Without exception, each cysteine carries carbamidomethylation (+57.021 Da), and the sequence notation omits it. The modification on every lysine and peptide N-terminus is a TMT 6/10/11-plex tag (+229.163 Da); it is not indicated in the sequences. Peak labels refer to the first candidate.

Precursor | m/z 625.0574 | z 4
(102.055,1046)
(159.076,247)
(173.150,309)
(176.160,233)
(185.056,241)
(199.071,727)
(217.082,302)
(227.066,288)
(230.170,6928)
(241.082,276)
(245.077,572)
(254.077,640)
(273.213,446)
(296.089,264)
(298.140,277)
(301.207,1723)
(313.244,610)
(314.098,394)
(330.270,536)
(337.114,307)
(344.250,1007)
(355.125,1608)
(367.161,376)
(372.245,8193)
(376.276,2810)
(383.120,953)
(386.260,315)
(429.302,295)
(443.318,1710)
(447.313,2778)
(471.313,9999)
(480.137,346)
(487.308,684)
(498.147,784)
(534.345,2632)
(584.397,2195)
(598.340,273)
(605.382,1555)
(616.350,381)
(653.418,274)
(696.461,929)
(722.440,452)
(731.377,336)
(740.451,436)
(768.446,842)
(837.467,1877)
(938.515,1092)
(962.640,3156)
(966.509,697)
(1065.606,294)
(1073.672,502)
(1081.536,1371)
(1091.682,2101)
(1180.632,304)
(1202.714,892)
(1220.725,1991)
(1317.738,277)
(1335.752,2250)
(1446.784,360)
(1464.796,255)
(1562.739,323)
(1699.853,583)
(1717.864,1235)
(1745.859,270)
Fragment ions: 376.276: y1, 447.313: y2, 534.345: y3, 605.382: y4, 962.640: y5, 1091.682: y6, 1220.725: y7, 1335.752: y8, 1464.796: y9, 301.207: b1, 372.245: b2, 471.313: b3, 584.397: b4, 429.302: y2-H2O, 1073.672: y6-H2O, 1202.714: y7-H2O, 1317.738: y8-H2O, 1446.784: y9-H2O, 653.418: b5-H3PO4, 768.446: b6-H3PO4, 273.213: a1, 344.250: a2, 443.318: a3, 159.076: int. AS, 217.082: int. ED-CO, 227.066: int. ED-H2O, 245.077: int. ED, 487.308: int. EK, 598.340: int. EEK-H2O, 616.350: int. EEK, 731.377: int. DEEK, 102.055: Imm-E, 230.170: cleaved tag
Top candidate: AAVLS(ph)DS(ph)EDEEKASAK
P(correct): 99%
PTMs: phosphorylation on S5 and phosphorylation on S7 | Monoisotopic mass: 2496.2006 Da | Mass error: -0.1 ppm | Intensity explained: 76% | Cleavages seen: 13 of 15 | Organism: Homo sapiens | Precursor neutral mass: 2496.200 Da | Order taken from the database: S5-S7

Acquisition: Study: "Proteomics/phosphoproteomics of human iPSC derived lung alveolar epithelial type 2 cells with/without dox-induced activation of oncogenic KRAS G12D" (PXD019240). Taxon: Homo sapiens. Experimental condition: strain: iPSC line with NKX2-1 GFP and SFTPC tdTomato reporters; material: iPSC-derived alveolar epithelial type 2 cells; genotype: doxycycline-inducible KRAS G12D in AAVS1; extract: phosphopeptide enrichment; tmt mix: doxycycline vs vehicle. Digestion enzyme: trypsin. The spectra were recorded on Q Exactive HF-X. Fragments with a clear isotope pattern were recalculated as singly charged ions.